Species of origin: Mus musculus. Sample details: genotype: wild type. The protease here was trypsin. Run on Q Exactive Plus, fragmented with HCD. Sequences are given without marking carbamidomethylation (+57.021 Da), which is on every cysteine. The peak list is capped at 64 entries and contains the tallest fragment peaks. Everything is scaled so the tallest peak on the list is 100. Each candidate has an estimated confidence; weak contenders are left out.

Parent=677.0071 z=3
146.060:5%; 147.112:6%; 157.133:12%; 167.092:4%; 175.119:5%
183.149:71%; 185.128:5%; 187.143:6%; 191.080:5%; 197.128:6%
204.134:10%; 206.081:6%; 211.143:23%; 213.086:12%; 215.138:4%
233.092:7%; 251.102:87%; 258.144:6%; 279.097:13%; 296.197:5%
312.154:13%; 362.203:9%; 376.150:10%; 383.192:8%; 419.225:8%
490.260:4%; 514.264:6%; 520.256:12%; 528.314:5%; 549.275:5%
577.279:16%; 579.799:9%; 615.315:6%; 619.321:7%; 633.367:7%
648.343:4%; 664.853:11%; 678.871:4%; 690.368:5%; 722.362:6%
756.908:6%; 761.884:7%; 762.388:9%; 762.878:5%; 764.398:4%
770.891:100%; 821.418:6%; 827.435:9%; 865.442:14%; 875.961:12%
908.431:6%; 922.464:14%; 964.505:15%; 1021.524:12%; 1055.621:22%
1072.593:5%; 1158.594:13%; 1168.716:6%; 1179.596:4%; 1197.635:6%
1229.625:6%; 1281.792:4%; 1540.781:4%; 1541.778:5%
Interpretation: not identified